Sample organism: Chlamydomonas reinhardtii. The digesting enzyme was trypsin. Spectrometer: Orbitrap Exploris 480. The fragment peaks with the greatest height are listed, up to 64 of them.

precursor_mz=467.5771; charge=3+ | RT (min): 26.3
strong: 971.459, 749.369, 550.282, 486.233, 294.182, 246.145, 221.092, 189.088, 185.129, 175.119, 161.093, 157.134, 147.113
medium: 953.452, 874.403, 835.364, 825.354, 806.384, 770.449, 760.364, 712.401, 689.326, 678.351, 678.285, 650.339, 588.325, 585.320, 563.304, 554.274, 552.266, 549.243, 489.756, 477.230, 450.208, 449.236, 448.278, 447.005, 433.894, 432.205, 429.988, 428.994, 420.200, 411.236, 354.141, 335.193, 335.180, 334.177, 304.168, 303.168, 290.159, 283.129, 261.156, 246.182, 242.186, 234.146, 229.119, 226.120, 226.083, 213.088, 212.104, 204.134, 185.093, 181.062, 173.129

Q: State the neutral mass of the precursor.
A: 1399.709 Da, from (m/z − 1.00728) × 3.

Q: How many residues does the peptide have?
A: The peptide has 12 residues.

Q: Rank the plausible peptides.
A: {"TSLKPNAHEEFK": "almost certain, 99%"}

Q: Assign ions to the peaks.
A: 971.459 is y8, 147.113 is y1, 486.233 is y8++, 550.282 is y9++, 161.093 is a2, 294.182 is y2, 189.088 is b2, 554.274 is b10++, 678.285 is PNAHEE internal, 433.894 is y11+++, 552.266 is y4, 689.326 is y5, 760.364 is y6, 874.403 is y7, 489.756 is b9++, 411.236 is KPNA internal, 650.339 is y11++, 712.401 is b7, 420.200 is PNAH internal, 953.452 is y8-H2O, 549.243 is PNAHE internal, 477.230 is y8-H2O++